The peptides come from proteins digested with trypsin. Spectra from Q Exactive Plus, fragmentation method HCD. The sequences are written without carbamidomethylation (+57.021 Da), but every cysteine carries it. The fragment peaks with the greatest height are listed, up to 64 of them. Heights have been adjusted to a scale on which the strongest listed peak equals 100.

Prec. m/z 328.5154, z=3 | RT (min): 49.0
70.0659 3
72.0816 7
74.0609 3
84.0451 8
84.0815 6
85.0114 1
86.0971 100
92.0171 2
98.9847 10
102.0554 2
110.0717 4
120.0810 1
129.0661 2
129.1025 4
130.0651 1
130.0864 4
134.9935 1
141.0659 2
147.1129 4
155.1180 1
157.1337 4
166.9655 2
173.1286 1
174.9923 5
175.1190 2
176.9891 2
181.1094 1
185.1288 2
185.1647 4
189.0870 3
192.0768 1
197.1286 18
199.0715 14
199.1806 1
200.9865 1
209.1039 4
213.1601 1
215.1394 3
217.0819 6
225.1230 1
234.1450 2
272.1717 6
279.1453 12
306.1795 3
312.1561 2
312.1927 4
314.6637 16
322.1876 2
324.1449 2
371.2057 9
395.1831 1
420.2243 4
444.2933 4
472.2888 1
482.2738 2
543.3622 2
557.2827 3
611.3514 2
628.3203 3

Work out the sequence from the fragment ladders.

Precursor m/z = 328.5154, charge = 3+, neutral mass = 982.524 Da.

y ions read from the C-terminal end; the starting point is water plus a proton (19.018):
y1 147.1129: +128.0951 = K
y2 234.1450: +87.0321 = S
y3 420.2243: +186.0793 = W
y4 557.2827: +137.0584 = H
y5 628.3203: +71.0376 = A
Interval from the last y ion to the full peptide (MH+): 355.21 = an open gap

Partial sequence: <355.21>AHWSK.

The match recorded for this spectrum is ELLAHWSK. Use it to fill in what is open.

- ELL: calculated 355.211, observed 355.21
Whole peptide: calculated 982.524 Da, measured 982.524.

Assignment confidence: 0.99
Fragment ions: y1++ = 74.0609; immonium E-H2O = 84.0451; immonium K-NH3 = 84.0815; immonium L/I = 86.0971; a1 = 102.0554; immonium H = 110.0717; y1-H2O = 129.1025; y1-NH3 = 130.0864; y1 = 147.1129; int. LA-CO = 157.1337; int. AH-CO = 181.1094; int. LA = 185.1288; int. AH = 209.1039; a2 = 215.1394; b2-H2O = 225.1230; y2 = 234.1450; y4++ = 279.1453; y5++ = 314.6637; int. LAH = 322.1876; int. HW = 324.1449; y6++ = 371.2057; int. AHW = 395.1831; y3 = 420.2243; y4 = 557.2827; y5 = 628.3203